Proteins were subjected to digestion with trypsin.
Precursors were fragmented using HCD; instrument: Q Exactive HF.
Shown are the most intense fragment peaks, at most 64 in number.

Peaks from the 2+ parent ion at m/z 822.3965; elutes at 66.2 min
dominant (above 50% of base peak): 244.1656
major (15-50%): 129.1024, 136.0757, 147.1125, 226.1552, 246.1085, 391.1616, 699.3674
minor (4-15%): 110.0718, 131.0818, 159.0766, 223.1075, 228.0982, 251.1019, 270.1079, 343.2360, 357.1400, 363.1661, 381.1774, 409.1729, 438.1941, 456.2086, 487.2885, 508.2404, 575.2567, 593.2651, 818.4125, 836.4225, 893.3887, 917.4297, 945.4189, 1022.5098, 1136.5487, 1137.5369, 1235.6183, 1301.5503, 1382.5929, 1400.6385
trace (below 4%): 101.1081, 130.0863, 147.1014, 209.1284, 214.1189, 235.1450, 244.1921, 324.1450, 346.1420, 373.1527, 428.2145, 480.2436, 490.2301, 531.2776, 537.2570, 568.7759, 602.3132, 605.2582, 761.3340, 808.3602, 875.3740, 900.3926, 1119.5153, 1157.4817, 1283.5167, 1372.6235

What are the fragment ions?
imm. K (101.1081), imm. H (110.0718), y1-H2O (129.1024), y1-NH3 (130.0863), a2 (131.0818), imm. Y (136.0757), y1 (147.1125), b2 (159.0766), int. VN (214.1189), int. SY-CO (223.1075), y2-H2O (226.1552), b3-H2O (228.0982), y2 (244.1656), b3 (246.1085), int. SY (251.1019), int. PDG (270.1079), int. WH (324.1450), y3 (343.2360), int. PDGS (357.1400), a4 (381.1774), b4-H2O (391.1616), b4 (409.1729), int. PDGSV (456.2086), a5 (480.2436), y5 (487.2885), b5-H2O (490.2301), b5 (508.2404), int. VNWH (537.2570), y10++ (568.7759), y6 (602.3132), b6-NH3 (605.2582), y7 (699.3674), b7 (808.3602), y8-H2O (818.4125), y8 (836.4225), a8 (917.4297), b8 (945.4189), y9 (1022.5098), y10-NH3 (1119.5153), y10 (1136.5487), y11 (1235.6183), b12 (1301.5503), a13 (1372.6235), b13-H2O (1382.5929), b13 (1400.6385)

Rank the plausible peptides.
SASYVNWHPDGSVPK
Conf.: firm, 99%
Could also be: none found